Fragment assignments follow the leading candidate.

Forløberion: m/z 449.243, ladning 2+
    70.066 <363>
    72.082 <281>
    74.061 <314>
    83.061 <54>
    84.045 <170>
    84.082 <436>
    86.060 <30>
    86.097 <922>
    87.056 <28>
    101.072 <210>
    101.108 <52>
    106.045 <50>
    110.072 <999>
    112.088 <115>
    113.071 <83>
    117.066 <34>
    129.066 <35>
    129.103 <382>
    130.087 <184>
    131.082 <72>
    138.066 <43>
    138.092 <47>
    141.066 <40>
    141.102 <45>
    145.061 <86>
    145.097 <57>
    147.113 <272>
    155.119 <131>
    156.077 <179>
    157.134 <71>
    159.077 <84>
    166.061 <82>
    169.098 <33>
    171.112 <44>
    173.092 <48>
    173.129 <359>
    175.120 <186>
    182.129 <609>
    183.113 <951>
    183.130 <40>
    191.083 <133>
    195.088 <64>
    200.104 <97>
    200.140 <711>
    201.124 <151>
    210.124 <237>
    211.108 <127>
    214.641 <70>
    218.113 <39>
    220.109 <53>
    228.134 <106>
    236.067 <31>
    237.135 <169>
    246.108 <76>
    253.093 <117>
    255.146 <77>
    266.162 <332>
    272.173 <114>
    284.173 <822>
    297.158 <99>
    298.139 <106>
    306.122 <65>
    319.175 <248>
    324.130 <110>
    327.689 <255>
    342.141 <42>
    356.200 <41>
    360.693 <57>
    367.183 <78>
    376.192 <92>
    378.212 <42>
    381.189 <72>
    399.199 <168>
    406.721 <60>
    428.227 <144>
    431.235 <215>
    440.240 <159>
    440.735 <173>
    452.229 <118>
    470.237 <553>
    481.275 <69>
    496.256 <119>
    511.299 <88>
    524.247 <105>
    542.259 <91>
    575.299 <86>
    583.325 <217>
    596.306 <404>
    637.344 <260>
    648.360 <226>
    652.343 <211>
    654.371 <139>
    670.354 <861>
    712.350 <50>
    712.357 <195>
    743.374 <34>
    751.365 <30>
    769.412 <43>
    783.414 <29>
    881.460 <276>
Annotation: {"72.082": "imm(V)", "84.045": "imm(Q-NH3)", "84.082": "imm(K-NH3)", "86.097": "imm(L/I)", "101.072": "a1", "101.108": "imm(K)", "110.072": "imm(H)", "129.103": "y1-H2O", "130.087": "y1-NH3", "147.113": "y1", "173.129": "internal-SL-CO", "183.113": "internal-SL-H2O", "200.140": "a2", "201.124": "internal-SL", "210.124": "b2-H2O", "211.108": "b2-NH3", "228.134": "b2", "253.093": "internal-DH", "266.162": "y2-H2O", "284.173": "y2", "297.158": "b3-H2O", "298.139": "b3-NH3", "324.130": "internal-ADH", "367.183": "b7-H2O++", "376.192": "b7++", "381.189": "y3-H2O", "399.199": "y3", "440.240": "precursor-H2O++", "440.735": "precursor-NH3++", "452.229": "y4-H2O", "470.237": "y4", "481.275": "b5-H2O", "583.325": "y5", "596.306": "b6-H2O", "652.343": "y6-H2O", "670.354": "y6"}
ID: QVSLADHK, 0.99
Modifications: none
Formula: C38H64N12O13
Calculated monoisotopic mass: 896.4716 Da
Intensity explained: 62%
Cleavages seen: 6 of 7
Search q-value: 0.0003
Protein match: thioredoxin-dependent peroxiredoxin (bcp2, A0ABY3Z5G8)
Taxon: Streptomyces rimosus

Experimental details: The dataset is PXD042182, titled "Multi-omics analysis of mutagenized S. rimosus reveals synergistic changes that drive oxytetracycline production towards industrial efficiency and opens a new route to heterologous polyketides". Sample origin: Streptomyces rimosus subsp. rimosus. Recorded for this sample: material: cells. Digestion protease: trypsin. Run on Q Exactive HF. The software merged each recognised isotope cluster into one peak at charge 1.